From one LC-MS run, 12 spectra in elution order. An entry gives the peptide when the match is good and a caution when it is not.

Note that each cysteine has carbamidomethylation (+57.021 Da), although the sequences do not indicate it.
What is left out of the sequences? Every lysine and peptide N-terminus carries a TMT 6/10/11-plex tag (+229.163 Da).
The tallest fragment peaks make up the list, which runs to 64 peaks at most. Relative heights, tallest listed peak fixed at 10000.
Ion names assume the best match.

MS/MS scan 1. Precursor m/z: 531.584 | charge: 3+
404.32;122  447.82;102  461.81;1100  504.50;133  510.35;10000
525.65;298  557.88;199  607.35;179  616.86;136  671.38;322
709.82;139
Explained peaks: 461.81 is b5++; 671.38 is y4; 525.65 is parent-H2O+++
Call: RYEEDM[Oxidation]YWR, probability 90%
Modified residues: oxidation on M6
Intensity explained: 14%
Cleavages seen: 1 of 8
Protein's organism: Homo sapiens

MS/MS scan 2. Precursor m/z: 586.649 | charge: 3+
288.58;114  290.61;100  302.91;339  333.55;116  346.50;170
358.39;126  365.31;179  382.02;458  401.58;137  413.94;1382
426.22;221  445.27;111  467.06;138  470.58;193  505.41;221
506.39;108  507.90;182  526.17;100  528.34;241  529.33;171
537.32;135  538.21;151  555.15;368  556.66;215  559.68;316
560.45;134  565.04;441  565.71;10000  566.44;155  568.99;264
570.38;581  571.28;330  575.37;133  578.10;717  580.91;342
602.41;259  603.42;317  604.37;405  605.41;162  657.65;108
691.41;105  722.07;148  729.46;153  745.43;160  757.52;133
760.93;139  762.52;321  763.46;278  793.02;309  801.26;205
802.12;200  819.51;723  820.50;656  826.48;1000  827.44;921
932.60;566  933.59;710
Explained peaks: 413.94 is y7++; 826.48 is y7; 819.51 is b5; 578.10 is y10++; 932.60 is b6; 604.37 is b3; 505.41 is b2; 605.41 is b3 iso1
Call: QFVSQLPHM[Oxidation]QAAR, probability 99%
Modified residues: oxidation on M9
Intensity explained: 19%
Cleavages seen: 4 of 12
Protein's organism: Homo sapiens

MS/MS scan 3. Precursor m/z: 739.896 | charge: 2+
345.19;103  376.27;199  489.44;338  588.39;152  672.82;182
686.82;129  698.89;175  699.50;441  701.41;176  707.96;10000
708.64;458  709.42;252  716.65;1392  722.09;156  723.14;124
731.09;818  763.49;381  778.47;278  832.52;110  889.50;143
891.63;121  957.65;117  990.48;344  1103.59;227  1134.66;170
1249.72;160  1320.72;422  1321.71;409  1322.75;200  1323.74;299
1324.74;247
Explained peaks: 716.65 is b5; 731.09 is parent-H2O++; 699.50 is b5-NH3; 763.49 is y6
Call: GLNSDQLSM[Oxidation]LR, probability 60%; alternatively anything else, probability 40%

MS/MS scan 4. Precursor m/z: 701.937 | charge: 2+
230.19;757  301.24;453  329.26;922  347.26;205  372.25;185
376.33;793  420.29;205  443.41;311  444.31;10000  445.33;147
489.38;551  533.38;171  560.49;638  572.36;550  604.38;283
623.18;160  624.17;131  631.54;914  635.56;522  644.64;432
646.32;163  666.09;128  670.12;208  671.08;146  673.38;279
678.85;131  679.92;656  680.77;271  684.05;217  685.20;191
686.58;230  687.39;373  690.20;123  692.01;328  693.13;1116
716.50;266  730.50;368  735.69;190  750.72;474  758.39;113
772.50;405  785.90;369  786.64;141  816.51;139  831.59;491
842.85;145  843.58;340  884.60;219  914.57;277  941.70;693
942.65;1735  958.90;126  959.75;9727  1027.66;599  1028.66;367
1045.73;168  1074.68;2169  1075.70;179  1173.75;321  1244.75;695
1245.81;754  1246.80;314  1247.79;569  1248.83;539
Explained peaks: 693.13 is parent-H2O++; 631.54 is b4; 376.33 is y1; 560.49 is y3; 1027.66 is b8; 489.38 is y2; 772.50 is y5; 1028.66 is b8 iso1; 843.58 is b6; 914.57 is b7; 716.50 is a5; 884.60 is y6-NH3
Call: GTNEIVAIK, probability 55%; alternatively anything else, probability 45%

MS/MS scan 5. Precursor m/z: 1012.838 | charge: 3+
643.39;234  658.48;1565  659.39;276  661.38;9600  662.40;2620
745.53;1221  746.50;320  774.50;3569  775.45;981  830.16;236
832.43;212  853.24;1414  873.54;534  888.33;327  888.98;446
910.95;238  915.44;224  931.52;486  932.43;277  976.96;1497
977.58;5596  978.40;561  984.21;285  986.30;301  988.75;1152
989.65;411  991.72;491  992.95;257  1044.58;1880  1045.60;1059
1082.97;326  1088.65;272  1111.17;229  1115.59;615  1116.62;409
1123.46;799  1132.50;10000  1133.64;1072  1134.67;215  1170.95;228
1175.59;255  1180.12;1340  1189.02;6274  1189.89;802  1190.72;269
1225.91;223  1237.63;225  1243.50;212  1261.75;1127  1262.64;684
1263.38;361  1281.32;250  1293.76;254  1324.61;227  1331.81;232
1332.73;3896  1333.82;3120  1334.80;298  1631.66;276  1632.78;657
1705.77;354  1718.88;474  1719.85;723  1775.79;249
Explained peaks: 1132.50 is b21++; 661.38 is y6; 1189.02 is b22++; 1332.73 is b12; 774.50 is y7; 1333.82 is b12 iso1; 662.40 is y6 iso1; 658.48 is b4; 853.24 is y16++; 745.53 is b5; 1261.75 is b11; 775.45 is y7 iso1; 1115.59 is b9-H2O; 873.54 is y8; 931.52 is b17++; 1116.62 is b9-H2O iso1; 746.50 is b5 iso1; 659.39 is b4 iso1; 1088.65 is y10; 1175.59 is y11; 1775.79 is y17; 643.39 is y6-H2O
Call: ITTLSPM[Oxidation]GSGAAPSEESSSQVLPSSSQR, probability 90%
Modified residues: oxidation on M7
Intensity explained: 65%
Cleavages seen: 9 of 27
Protein's organism: Homo sapiens

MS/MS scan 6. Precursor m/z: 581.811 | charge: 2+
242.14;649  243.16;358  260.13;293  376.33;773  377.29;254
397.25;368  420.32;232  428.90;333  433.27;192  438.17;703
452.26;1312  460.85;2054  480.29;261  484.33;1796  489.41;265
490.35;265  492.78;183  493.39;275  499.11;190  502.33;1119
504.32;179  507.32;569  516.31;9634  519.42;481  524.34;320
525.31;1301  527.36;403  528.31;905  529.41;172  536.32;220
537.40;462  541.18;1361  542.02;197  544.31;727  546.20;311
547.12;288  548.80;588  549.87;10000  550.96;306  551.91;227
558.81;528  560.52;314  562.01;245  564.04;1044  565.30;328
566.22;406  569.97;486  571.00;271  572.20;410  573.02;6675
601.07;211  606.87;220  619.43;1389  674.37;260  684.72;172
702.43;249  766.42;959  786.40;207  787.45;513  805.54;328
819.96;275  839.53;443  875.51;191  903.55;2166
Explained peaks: 516.31 is b6++; 573.02 is parent-H2O++; 903.55 is b5; 619.43 is b3; 452.26 is b5++; 766.42 is b4; 544.31 is y4; 527.36 is y4-NH3; 397.25 is y3; 260.13 is y2; 786.40 is y6
Call: FLEM[Oxidation]HQL, probability 99%
Modified residues: oxidation on M4
Intensity explained: 41%
Cleavages seen: 5 of 6
Protein's organism: Homo sapiens

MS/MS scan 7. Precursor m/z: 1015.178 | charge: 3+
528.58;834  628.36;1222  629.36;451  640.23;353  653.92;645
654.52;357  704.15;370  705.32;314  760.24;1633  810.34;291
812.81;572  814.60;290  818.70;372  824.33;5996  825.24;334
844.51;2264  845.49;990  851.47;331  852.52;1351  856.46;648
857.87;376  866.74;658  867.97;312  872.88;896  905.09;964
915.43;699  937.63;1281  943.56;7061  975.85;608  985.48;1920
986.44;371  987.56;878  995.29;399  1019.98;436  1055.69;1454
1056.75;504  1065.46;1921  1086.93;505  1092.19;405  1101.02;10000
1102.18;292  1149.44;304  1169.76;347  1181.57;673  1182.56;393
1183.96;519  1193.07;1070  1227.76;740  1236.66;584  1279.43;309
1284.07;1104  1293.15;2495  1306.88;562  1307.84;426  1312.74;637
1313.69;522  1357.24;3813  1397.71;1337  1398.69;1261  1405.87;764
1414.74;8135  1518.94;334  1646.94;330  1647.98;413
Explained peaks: 1101.02 is b17++; 943.56 is b23+++; 824.33 is b12++; 1293.15 is b21++; 844.51 is y8; 1065.46 is b16++; 985.48 is b15++; 760.24 is b11++; 1397.71 is y13; 1398.69 is y13 iso1; 1284.07 is b21-H2O++ or b21-NH3++; 1193.07 is b19++; 845.49 is y8 iso1; 905.09 is b22+++; 872.88 is b13++; 915.43 is y9; 653.92 is b9++; 1647.98 is b12 iso1; 1169.76 is b8; 1518.94 is b11; 1646.94 is b12
Call: ALLHQTLYHPDQPPQCAPSSLQDPT, probability 90%
Modified residues: only the fixed ones
Intensity explained: 56%
Cleavages seen: 12 of 24
Protein's organism: Homo sapiens

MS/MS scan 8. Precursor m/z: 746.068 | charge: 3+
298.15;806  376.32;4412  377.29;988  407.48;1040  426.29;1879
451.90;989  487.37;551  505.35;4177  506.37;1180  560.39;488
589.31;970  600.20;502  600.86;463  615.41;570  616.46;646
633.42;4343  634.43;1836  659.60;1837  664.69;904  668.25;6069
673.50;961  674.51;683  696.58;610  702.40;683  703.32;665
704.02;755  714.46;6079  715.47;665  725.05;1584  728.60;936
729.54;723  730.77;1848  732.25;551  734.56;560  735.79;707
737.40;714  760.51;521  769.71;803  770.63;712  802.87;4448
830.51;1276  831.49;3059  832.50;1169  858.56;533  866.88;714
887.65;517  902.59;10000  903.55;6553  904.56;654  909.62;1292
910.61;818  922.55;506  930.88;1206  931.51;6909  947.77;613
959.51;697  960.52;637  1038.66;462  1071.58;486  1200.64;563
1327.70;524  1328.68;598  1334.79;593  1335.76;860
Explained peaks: 902.59 is b7; 903.55 is b7 iso1; 668.25 is y9++; 802.87 is b13++; 376.32 is y1; 633.42 is y3; 505.35 is y2; 831.49 is b6; 634.43 is y3 iso1; 909.62 is y5; 930.88 is b15++; 506.37 is y2 iso1; 832.50 is b6 iso1; 451.90 is b7++; 377.29 is y1 iso1; 673.50 is b4; 664.69 is b11++; 910.61 is y5 iso1; 616.46 is y3-NH3; 1334.79 is y9; 615.41 is y3-H2O; 487.37 is y2-H2O; 1327.70 is b11; 760.51 is b5; 887.65 is y14-H2O++; 560.39 is b3
Call: SQDLSAAPAEQYLQEK, probability 99%
Modified residues: only the fixed ones
Intensity explained: 58%
Cleavages seen: 9 of 15
Protein's organism: Homo sapiens

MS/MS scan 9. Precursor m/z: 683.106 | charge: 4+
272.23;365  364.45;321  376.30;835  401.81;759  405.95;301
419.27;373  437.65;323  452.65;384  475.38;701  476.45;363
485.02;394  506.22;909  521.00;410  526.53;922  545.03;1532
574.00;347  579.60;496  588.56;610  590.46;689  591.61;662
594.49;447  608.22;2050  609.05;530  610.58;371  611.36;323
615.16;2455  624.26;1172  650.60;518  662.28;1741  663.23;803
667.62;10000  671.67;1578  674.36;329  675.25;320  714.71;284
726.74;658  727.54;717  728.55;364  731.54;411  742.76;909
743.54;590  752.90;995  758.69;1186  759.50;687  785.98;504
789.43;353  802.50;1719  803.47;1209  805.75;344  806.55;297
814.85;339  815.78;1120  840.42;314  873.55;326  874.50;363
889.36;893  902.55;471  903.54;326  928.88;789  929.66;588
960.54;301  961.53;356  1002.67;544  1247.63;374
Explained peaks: 608.22 is b7++; 758.69 is y12++; 624.26 is y9++; 526.53 is b6++; 742.76 is b10++; 506.22 is y12+++; 376.30 is y1; 727.54 is y4; 475.38 is y2; 590.46 is y3; 728.55 is y4 iso1; 874.50 is y5
Call: RYELLFYPGDGSVEM[Oxidation]HDVK, probability 99%
Modified residues: oxidation on M15
Intensity explained: 21%
Cleavages seen: 8 of 18
Protein's organism: Homo sapiens

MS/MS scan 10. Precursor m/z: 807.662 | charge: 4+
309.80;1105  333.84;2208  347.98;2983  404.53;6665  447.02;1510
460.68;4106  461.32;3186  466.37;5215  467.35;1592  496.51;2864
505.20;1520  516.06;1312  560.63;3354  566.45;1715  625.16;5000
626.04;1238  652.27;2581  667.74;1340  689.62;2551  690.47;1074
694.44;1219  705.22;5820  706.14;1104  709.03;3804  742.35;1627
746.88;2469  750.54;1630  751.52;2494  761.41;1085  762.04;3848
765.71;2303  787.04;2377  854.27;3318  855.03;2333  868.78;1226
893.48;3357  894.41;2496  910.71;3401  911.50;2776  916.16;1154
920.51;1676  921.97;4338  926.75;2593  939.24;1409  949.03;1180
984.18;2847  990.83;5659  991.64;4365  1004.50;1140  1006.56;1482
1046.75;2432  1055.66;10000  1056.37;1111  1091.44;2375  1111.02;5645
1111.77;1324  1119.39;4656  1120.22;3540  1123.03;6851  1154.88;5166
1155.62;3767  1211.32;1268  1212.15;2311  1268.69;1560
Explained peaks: 404.53 is b5++; 705.22 is y13++; 990.83 is y18++; 466.37 is b2; 1154.88 is y21++; 625.16 is b9++; 1119.39 is y20++; 460.68 is b6++; 910.71 is b14++; 560.63 is b8++; 854.27 is b13++; 347.98 is b4++; 496.51 is b7++; 689.62 is b10++; 920.51 is b6; 750.54 is y6; 467.35 is b2 iso1; 939.24 is b15++; 1211.32 is y22++; 868.78 is y16++; 694.44 is b4; 1004.50 is y9-H2O; 761.41 is y14++
Call: VHPMILAQEEDDVLGEEAQGSPHDIIR, probability 99%
Modified residues: only the fixed ones
Intensity explained: 40%
Cleavages seen: 13 of 26
Protein's organism: Homo sapiens

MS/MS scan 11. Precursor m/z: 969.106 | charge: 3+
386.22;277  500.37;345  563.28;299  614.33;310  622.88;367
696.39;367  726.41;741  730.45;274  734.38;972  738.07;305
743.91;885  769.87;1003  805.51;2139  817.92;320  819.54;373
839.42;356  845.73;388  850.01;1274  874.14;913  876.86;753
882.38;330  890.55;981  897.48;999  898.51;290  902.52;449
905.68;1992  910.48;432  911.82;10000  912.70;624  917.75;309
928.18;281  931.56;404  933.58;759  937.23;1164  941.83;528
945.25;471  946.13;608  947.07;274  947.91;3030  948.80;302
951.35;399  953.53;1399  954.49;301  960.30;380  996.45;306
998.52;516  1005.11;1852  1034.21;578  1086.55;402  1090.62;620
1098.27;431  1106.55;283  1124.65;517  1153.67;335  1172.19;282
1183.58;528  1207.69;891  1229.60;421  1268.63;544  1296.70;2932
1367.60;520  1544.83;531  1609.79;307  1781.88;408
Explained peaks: 1296.70 is b9; 805.51 is y14++; 1005.11 is b15++; 897.48 is y8; 734.38 is y7; 1183.58 is b8; 1124.65 is y10; 1781.88 is b13; 1086.55 is b16++; 500.37 is y5; 1609.79 is y14; 996.45 is y9; 898.51 is y8 iso1; 1106.55 is y10-H2O; 386.22 is y3
Call: CTVEYGEDLPECVQVYSM[Oxidation]GGPNR, probability 90%
Modified residues: oxidation on M18
Intensity explained: 24%
Cleavages seen: 8 of 22
Protein's organism: Homo sapiens

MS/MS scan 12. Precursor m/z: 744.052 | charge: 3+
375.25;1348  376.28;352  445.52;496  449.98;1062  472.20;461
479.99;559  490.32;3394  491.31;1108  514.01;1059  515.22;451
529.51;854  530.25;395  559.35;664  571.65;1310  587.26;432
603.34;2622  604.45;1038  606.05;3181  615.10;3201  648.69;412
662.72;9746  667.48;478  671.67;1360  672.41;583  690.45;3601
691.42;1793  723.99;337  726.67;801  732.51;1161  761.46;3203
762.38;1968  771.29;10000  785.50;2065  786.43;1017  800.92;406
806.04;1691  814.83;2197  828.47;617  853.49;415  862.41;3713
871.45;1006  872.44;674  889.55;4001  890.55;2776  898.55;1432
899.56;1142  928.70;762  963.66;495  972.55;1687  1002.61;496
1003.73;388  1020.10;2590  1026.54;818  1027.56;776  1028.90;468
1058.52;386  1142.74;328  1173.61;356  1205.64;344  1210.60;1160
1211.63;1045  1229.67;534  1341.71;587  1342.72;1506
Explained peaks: 771.29 is b12++; 662.72 is b10-H2O++; 889.55 is y8; 690.45 is y6; 490.32 is y4; 761.46 is y7; 615.10 is b9++; 606.05 is b9-H2O++; 890.55 is y8 iso1; 814.83 is b13++; 785.50 is b5; 762.38 is y7 iso1; 691.42 is y6 iso1; 898.55 is b6; 671.67 is b10++; 375.25 is y3; 1210.60 is b9-H2O; 491.31 is y4 iso1; 449.98 is b6++; 514.01 is b7++; 1211.63 is b9-H2O iso1; 786.43 is b5 iso1; 1026.54 is b7; 726.67 is b11-H2O++; 928.70 is b15++; 559.35 is b3; 1341.71 is b10; 672.41 is y6-H2O; 445.52 is y8++; 1002.61 is y9; 1003.73 is y9 iso1; 376.28 is y3 iso1
Call: VDDPELQDSIQASLDSIR, probability 99%
Modified residues: only the fixed ones
Intensity explained: 70%
Cleavages seen: 11 of 17
Protein's organism: Homo sapiens

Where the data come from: The origin of the sample is Homo sapiens. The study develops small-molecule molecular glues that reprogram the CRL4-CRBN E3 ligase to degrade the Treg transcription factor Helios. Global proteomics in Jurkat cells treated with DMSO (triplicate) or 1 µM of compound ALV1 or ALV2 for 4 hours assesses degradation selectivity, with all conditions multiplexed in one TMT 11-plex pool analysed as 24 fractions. Recorded for this sample: run type: fraction series; strain: Jurkat; material: cells; health: T-cell acute lymphoblastic leukemia cell line; time: 4 hours; tmt channels: vehicle (DMSO) x3, ALV1 1 µM, ALV2 1 µM; fraction: 15. Digestion was done with trypsin. Recorded with CID fragmentation (instrument: Orbitrap Fusion Lumos). Fragment m/z values are accurate only to about 0.5.